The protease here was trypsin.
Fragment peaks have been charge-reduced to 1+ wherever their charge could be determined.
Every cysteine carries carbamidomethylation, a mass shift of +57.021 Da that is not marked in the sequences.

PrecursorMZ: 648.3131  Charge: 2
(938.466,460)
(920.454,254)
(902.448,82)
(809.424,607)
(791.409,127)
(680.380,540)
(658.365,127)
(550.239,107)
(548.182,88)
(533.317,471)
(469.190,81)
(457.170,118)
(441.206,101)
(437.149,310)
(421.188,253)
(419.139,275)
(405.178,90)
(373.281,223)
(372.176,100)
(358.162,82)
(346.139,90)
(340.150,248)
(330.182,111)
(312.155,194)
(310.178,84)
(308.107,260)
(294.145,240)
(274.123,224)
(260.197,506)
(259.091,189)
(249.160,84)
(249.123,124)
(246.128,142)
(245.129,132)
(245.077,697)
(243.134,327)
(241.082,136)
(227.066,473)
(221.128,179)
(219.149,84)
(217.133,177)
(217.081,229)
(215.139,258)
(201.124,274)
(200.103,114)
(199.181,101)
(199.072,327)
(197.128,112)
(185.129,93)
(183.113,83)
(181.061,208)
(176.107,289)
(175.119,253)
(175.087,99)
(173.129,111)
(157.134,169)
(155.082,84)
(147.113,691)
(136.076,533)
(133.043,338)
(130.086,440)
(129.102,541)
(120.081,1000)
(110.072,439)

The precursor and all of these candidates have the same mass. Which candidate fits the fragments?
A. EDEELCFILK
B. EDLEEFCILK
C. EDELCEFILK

Option B, EDLEEFCILK.

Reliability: 99%
Fragment matches: 120.081 (Imm-F) | 129.102 (y1-H2O) | 130.086 (y1-NH3) | 133.043 (Imm-C(cam)) | 147.113 (y1) | 215.139 (int(LE-CO)) | 217.081 (a2) | 227.066 (b2-H2O) | 241.082 (int(EE-H2O)) | 243.134 (int(LE)) | 245.077 (b2) | 246.128 (int(CI-CO)) | 259.091 (int(EE)) | 260.197 (y2) | 274.123 (int(CI)) | 308.107 (int(FC)) | 340.150 (b3-H2O) | 358.162 (b3) | 372.176 (int(LEE)) | 373.281 (y3) | 419.139 (int(EFC-H2O)) | 421.188 (int(FCI)) | 437.149 (int(EFC)) | 469.190 (b4-H2O) | 533.317 (y4) | 680.380 (y5) | 791.409 (y6-H2O) | 809.424 (y6) | 920.454 (y7-H2O) | 938.466 (y7)